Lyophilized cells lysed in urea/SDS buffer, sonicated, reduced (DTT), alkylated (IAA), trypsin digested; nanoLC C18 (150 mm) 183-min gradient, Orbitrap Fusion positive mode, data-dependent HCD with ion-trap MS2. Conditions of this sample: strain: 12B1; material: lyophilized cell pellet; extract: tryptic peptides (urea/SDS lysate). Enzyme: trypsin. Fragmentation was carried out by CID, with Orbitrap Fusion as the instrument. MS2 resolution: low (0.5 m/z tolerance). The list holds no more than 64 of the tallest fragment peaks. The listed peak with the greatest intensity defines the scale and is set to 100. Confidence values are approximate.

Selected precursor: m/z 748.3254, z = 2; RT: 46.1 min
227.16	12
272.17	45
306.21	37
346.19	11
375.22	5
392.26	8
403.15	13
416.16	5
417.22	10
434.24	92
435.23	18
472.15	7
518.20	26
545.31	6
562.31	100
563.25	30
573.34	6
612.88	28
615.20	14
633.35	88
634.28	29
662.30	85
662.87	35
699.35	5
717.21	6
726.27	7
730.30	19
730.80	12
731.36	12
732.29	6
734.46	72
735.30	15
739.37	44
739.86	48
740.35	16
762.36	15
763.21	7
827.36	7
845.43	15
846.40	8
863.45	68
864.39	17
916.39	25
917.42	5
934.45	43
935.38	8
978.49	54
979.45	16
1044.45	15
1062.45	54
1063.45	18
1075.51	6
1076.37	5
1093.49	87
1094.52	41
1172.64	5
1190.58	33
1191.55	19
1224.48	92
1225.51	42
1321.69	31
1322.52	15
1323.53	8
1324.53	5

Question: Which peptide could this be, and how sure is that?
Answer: {"TAVMDDETAQQMR": "99%"}

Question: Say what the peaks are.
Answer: b_3 at 272.17, y_2 at 306.21, a_4 at 375.22, b_4 at 403.15, y_3-H2O at 416.16, y_3-NH3 at 417.22, y_3 at 434.24, y_3 isotope at 435.23, b_5 at 518.20, y_4-NH3 at 545.31, y_4 at 562.31, y_4 isotope at 563.25, y_10²⁺ at 612.88, b_6-H2O or y_5-H2O at 615.20, y_5 at 633.35, y_5 isotope at 634.28, y_11²⁺ at 662.30, y_6 at 734.46, y_6 isotope at 735.30, p-H2O²⁺ at 739.37, b_7 at 762.36, b_7 isotope at 763.21, y_7-H2O or b_8-H2O at 845.43, y_7 at 863.45, y_7 isotope at 864.39, b_9-H2O at 916.39, b_9 at 934.45, b_9 isotope at 935.38, y_8 at 978.49, y_8 isotope at 979.45, b_10-H2O at 1044.45, b_10 at 1062.45, b_10 isotope at 1063.45, y_9-H2O at 1075.51, y_9-H2O isotope at 1076.37, y_9 at 1093.49, y_9 isotope at 1094.52, b_11-H2O at 1172.64, b_11 at 1190.58, b_11 isotope at 1191.55, y_10 at 1224.48, y_10 isotope at 1225.51, b_12 at 1321.69, b_12 isotope at 1322.52

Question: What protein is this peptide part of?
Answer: Fimbrin (AB1Y20_003342, A0AB34JAL3), residues 462 to 474.